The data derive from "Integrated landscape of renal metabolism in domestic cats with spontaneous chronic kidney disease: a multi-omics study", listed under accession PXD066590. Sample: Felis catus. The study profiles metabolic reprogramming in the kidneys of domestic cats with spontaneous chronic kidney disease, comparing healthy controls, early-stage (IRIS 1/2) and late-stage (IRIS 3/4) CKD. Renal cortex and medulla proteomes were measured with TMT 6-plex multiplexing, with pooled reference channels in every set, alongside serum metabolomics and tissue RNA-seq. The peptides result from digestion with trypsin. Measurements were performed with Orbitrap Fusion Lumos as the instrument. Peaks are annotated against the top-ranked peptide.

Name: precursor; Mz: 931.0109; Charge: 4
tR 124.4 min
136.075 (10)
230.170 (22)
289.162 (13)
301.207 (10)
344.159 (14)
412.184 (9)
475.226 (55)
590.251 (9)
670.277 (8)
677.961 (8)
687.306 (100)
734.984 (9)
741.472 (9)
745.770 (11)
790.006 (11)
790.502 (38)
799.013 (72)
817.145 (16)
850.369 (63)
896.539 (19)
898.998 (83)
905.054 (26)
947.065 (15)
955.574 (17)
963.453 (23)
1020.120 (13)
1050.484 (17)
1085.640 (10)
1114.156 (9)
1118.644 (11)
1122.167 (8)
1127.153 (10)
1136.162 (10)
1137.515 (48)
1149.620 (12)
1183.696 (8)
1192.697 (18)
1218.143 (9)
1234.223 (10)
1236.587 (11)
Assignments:
  289.162 y3 +GGR
  475.226 y5 +GE
  590.251 y6 +D
  687.306 y7 +P
  344.159 y7++
  850.369 y8 +Y
  963.453 y9 +L
  1050.484 y10 +S
  1137.515 y11 +S
  1236.587 y12 +V
  898.998 y29++++
  799.013 b10++
  905.054 b12++ +PD
  955.574 b13++ +T
  1085.640 b15++ +PY
  1136.162 b16++ +T
  1192.697 b17++ +I
  670.277 y7-NH3
  412.184 b4-NH3
  790.006 b10-H2O++
  790.502 b10-NH3++
  896.539 b12-NH3++
  947.065 b13-NH3++
  1127.153 b16-H2O++
  1183.696 b17-H2O++
  1234.223 b18-H2O++
  136.075 Y immonium
  230.170 tag ion
Peptide candidates:
1. QNSVVLQK(tmt)LK(tmt)PDTPYTITVSSLYPDGEGGR - 0.99
Mods: a TMT 6/10/11-plex tag on K8 and a TMT 6/10/11-plex tag on K10 | Formula: C160[13C]8H272N40[15N]2O52 | Error: +0.1 ppm | Source protein: Collagen type XII alpha 1 chain (COL12A1, A0ABI7XGY5) | Observed mass: 3720.014 Da | Order not shown by the fragments: N2-K10, P11-D12, P14-Y15, G26-E27, G28-R30